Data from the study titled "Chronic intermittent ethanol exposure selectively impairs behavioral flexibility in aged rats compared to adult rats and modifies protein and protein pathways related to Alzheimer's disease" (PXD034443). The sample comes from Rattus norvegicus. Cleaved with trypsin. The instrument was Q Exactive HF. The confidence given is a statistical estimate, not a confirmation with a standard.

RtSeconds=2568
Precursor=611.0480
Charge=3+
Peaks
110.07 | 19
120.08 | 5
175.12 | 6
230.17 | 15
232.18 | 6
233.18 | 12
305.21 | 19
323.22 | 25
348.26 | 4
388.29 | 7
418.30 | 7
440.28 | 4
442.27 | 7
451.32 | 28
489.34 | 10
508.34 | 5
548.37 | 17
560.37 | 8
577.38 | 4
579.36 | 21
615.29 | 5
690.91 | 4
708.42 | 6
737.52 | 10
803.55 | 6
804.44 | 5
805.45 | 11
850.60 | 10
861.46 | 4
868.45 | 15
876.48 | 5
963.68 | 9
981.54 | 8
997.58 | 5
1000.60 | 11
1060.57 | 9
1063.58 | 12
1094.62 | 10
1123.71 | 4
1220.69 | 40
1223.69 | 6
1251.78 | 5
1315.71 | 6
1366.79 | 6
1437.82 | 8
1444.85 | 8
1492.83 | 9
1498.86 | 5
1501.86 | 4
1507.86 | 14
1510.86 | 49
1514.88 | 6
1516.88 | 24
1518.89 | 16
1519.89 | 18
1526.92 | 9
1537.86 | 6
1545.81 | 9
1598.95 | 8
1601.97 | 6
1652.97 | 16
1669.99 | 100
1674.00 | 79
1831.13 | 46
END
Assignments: 305.21 [cleaved tag] | 451.32 [y1+] | 690.91 [b6++] | 708.42 [y3+] | 737.52 [b1+] | 850.60 [b2+] | 868.45 [y4+] | 963.68 [b3+] | 981.54 [y5+] | 1094.62 [y6+] | 1123.71 [b4+] | 1251.78 [b5+] | 1831.13 [precursor+]
Interpretation: [TMTpro]-K[TMTpro]LLC[Carbamidomethyl]QEK[TMTpro] - probable, 90%
PTMs: a TMTpro tag on the N-terminus, a TMTpro tag on K1, carbamidomethylation on C4 and a TMTpro tag on K7 | Backbone bonds with an ion: 6 of 6 | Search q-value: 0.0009 | Order not fixed by the main ion series: none